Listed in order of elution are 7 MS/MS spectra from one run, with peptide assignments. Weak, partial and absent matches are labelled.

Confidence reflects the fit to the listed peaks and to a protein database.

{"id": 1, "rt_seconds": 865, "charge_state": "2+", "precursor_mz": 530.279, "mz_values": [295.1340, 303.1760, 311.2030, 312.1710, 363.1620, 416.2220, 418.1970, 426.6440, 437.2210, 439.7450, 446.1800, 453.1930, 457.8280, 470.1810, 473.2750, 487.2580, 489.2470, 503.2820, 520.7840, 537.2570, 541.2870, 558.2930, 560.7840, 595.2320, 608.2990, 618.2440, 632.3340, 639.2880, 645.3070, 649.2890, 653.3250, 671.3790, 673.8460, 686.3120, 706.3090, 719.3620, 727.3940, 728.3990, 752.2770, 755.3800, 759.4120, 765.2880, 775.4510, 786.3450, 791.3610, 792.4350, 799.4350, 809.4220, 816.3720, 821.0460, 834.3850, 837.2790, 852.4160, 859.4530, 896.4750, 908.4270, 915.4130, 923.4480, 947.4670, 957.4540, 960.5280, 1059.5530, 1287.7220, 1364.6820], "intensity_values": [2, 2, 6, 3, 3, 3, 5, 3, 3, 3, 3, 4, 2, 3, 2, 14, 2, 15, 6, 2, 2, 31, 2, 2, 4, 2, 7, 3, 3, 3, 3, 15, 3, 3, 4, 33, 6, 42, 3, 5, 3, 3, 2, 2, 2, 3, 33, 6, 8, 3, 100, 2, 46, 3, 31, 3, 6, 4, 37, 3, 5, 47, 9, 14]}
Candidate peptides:
* YPAGIAASPGR, very high, 99%
Monoisotopic mass: 1058.5509 Da
Bond coverage: 6 of 10
Protein match: Uncharacterized protein (PDIGIT_LOCUS15617, A0A9W4XVJ0)
Location: 82-92
Residues whose order the peaks leave open: Y1-P2, S8-R11
Ions assigned:
416.22 y4
487.26 y5
558.29 y6
671.38 y7
728.40 y8
799.44 y9
439.75 y10-H2O 2+
1059.55 precursor

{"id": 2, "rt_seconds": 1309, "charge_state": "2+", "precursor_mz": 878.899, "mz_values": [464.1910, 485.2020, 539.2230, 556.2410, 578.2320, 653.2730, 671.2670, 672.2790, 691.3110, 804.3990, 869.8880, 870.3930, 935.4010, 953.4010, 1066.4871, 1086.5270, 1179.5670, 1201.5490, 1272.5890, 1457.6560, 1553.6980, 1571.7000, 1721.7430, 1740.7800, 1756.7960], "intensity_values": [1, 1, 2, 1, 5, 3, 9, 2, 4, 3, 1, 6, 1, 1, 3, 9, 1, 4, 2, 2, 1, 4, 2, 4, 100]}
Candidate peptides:
* GQNGGAADPNAILNEC(cam)R, very high, 99%
Monoisotopic mass: 1755.7958 Da
Bond coverage: 9 of 16
Protein match: t-SNARE coiled-coil homology domain-containing protein (PDIGIT_LOCUS8961, A0A9W4UG63)
Location: 52-68
Residues whose order the peaks leave open: G1-Q2, G4-A6, P9-A11, E15-R17
Ions assigned:
464.19 y3
578.23 y4
691.31 y5
804.40 y6
1086.53 y9
1201.55 y10
1272.59 y11
1457.66 y14
1571.70 y15
485.20 b6
556.24 b7
671.27 b8
953.40 b11
1066.49 b12
1179.57 b13
1553.70 y15-H2O
539.22 b7-NH3
935.40 b11-H2O
869.89 precursor-H2O 2+
870.39 precursor-NH3 2+
1756.80 precursor

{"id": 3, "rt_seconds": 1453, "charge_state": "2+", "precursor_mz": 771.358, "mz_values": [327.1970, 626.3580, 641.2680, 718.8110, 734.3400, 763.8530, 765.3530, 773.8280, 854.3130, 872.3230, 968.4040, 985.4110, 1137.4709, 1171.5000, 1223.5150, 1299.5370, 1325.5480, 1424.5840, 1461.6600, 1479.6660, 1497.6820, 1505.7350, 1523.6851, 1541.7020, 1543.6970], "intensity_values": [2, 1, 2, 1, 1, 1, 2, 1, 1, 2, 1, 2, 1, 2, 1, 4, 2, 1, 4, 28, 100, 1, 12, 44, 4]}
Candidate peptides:
* VVQWLDDSQQATK with an aluminium ion in place of three protons (+23.958 Da); the site is not settled, low, 40%
* another sequence or form, low, 60%
Ions assigned:
327.20 b3
626.36 b5
765.35 b6
1223.52 b10
1325.55 y11-H2O

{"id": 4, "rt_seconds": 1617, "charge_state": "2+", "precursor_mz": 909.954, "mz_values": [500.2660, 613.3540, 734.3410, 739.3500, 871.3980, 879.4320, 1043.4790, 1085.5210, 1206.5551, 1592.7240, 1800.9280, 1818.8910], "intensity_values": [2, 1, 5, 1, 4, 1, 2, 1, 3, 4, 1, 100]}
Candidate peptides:
* IIDTGIYTAHPEFEGR, high, 90%
Monoisotopic mass: 1817.8948 Da
Bond coverage: 7 of 15
Protein match: Uncharacterized protein (PDIGIT_LOCUS3567, A0A9W4U755)
Location: 146-161
Residues whose order the peaks leave open: T4-G5, T8-A9, P11-R16
Ions assigned:
734.34 y6
871.40 y7
1043.48 y9
1206.56 y10
739.35 y13 2+
1592.72 y14
500.27 b5
613.35 b6
1818.89 precursor

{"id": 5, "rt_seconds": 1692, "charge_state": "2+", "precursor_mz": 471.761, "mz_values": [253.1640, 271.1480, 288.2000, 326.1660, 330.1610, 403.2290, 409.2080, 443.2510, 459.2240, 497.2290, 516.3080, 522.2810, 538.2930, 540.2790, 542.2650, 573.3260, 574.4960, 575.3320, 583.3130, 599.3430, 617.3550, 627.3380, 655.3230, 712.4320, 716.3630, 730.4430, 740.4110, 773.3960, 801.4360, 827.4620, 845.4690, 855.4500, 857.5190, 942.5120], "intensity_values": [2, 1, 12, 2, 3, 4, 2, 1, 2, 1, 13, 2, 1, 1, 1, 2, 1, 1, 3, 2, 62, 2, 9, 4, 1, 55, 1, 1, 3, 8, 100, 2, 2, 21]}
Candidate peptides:
* PDITIDLR, very high, 99%
Monoisotopic mass: 941.5182 Da
Bond coverage: 6 of 7
Protein match: Rho GDP-dissociation inhibitor (PDIGIT_LOCUS1896, A0A9W4U5P2)
Location: 105-112
Residues whose order the peaks leave open: L7-R8
Ions assigned:
288.20 y2
403.23 y3
516.31 y4
617.36 y5
730.44 y6
845.47 y7
326.17 b3
655.32 b6
599.34 y5-H2O
712.43 y6-H2O
827.46 y7-H2O
409.21 b4-H2O
522.28 b5-H2O
942.51 precursor
330.16 internal DIT

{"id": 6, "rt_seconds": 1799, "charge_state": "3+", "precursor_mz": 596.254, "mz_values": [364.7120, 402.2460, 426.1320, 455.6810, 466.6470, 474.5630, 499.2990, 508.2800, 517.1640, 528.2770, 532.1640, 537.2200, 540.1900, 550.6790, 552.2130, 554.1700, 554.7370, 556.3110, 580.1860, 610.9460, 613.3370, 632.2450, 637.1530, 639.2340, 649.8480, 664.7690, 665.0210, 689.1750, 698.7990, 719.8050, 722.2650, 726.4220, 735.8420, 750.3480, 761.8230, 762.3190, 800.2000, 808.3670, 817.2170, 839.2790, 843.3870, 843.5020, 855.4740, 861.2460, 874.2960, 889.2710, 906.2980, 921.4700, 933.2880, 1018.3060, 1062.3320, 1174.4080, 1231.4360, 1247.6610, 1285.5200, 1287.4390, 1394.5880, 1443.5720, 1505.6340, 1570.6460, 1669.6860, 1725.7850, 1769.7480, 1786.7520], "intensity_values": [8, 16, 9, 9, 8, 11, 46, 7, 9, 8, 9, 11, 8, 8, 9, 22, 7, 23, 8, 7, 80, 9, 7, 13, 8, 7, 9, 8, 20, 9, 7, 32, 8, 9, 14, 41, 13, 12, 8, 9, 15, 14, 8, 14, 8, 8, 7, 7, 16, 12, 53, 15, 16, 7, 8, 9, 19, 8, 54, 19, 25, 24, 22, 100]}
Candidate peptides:
* TYEDGLEAELGGPGAVR with an iron(III) ion in place of three protons (+52.911 Da); the site is not settled, high, 90%
Protein match: Uncharacterized protein (PDIGIT_LOCUS12589, A0A9W4UNX7)
Location: 135-151
Ions assigned:
402.25 y4
499.30 y5
556.31 y6
613.34 y7
726.42 y8
855.47 y9
554.74 y11 2+
761.82 y15 2+
861.25 b7
1174.41 b10
1231.44 b11
1505.63 y15-NH3
1786.75 precursor

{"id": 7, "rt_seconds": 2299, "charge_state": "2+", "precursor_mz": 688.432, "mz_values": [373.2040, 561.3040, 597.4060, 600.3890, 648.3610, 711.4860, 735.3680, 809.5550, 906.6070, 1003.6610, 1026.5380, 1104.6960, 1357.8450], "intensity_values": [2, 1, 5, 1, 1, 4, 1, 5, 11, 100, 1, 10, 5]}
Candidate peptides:
* SALTPPVLPLIVR, high, 90%
Monoisotopic mass: 1374.8599 Da
Bond coverage: 5 of 12
Protein match: Glutaminase A (PDIGIT_LOCUS6175, A0A9W4XIF8)
Location: 17-29
Residues whose order the peaks leave open: S1-L3, V7-L8, P9-R13
Ions assigned:
597.41 y5
809.56 y7
906.61 y8
1003.66 y9
1104.70 y10
373.20 b4
600.39 y11-H2O 2+
648.36 b7-H2O

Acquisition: Material from Periconia digitata was analysed. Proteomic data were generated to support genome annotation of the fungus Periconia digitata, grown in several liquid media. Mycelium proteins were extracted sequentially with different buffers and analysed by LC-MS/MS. Recorded for this sample: strain: Y3 (CNCM I-4278); material: mycelium. The digesting enzyme was trypsin. The data come from timsTOF Pro.